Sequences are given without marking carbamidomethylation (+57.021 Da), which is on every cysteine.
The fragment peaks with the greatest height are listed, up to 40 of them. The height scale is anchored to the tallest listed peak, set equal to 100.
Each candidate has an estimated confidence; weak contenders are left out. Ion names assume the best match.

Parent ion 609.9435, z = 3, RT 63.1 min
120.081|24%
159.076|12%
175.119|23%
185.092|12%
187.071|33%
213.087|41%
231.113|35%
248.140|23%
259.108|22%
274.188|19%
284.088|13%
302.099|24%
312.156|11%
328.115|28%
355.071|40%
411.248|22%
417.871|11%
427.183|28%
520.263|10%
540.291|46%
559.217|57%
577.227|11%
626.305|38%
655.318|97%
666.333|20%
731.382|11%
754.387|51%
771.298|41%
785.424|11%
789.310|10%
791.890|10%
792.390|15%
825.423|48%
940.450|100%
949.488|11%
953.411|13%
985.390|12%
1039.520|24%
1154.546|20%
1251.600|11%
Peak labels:
- y1+ +R, 175.12
- y2+ +V, 274.19
- y3+ +H, 411.25
- y4+ +E, 540.29
- y5+ +D, 655.32
- y6+ +V, 754.39
- y7+ +A, 825.42
- y8+ +D, 940.45
- y9+ +V, 1039.52
- y9++, 520.26
- y10+ +D, 1154.55
- y11+ +P, 1251.60
- y11++, 626.31
- b5+, 577.23
- b7+ +PD, 789.31
- b2-NH3+, 259.11
- b5-H2O+, 559.22
- b7-H2O+, 771.30
- b9-H2O+, 985.39
- a2+, 248.14
- internal-GE-CO, 159.08
- internal-DP-CO, 185.09
- internal-GE, 187.07
- internal-DP, 213.09
- internal-GED-H2O, 284.09
- internal-GED, 302.10
- internal-PDV, 312.16
- internal-DPD, 328.12
- internal-DPDV, 427.18
- imm(F), 120.08
Sequence: QFGEDPDVDAVDEHVR (confidence 99%)
Modified residues: none; Calculated monoisotopic mass: 1826.8071 Da; Error: +0.8 ppm; Explained intensity: 84%; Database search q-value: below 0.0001; Organism: Mycobacterium tuberculosis; Residues whose order the peaks leave open: Q1-D5

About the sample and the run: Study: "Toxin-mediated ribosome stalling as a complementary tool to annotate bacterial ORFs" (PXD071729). The sample derives from Mycobacterium tuberculosis H37Rv. Peptides were generated by digestion with trypsin. The experiment used Orbitrap Eclipse as its mass spectrometer.